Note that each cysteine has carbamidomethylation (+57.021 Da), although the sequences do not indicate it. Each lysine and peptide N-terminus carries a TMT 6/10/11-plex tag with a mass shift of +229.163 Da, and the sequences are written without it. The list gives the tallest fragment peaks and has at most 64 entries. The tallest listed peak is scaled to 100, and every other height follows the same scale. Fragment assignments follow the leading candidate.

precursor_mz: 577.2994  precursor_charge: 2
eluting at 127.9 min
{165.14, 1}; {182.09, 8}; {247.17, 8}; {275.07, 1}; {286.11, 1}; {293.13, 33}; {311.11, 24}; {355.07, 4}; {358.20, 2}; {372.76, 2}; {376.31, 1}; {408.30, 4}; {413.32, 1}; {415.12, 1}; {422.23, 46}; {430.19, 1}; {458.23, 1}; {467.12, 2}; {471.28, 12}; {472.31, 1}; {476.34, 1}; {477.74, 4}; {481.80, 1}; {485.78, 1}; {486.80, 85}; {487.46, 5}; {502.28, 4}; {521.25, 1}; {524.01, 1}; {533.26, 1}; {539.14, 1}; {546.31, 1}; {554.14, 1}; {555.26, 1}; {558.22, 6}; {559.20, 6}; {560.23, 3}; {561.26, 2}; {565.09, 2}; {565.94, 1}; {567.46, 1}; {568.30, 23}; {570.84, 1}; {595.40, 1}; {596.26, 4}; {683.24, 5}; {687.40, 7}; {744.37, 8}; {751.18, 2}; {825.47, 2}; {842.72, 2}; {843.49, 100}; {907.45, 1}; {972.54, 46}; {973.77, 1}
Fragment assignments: [(182.09, "y1 +Y"), (311.11, "y2 +E"), (467.12, "y4 +GV"), (596.26, "y5 +E"), (683.24, "y6 +S"), (358.20, "b1 +Q"), (471.28, "b2 +I"), (558.22, "b3 +S"), (687.40, "b4 +E"), (744.37, "b5 +G"), (843.49, "b6 +V"), (972.54, "b7 +E"), (293.13, "y2-H2O"), (568.30, "precursor-H2O^2"), (472.31, "b2 13C")]
Best match: QISEGVEY [high, 99%]
PTMs: only the fixed ones; Chemical formula: C48[13C]4H81N10[15N]O18; Monoisotopic mass: 1152.5866 Da; Precursor mass error: -2.0 ppm; Explained intensity: 57%; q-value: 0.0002; From protein: Myosin light chain kinase, smooth muscle (Mylk, D3ZFU9); Residues: 1611-1618; Species: Rattus norvegicus; Neutral mass: 1152.584 Da; Termini: one end was not made by the enzyme; Order not fixed by the main ion series: none

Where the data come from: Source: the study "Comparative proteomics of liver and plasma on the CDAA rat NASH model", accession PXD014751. Material from Rattus norvegicus was analysed. Conditions of this sample: strain: Han Wistar (RjHan:WI); time: 12 weeks on diet; diet: CDAA and CSAA animals mixed in one TMT plex. Protease used: trypsin. The mass spectrometer used was Orbitrap Fusion Lumos, with CID as the fragmentation method. Fragments were measured at unit resolution, so match them within 0.5 m/z.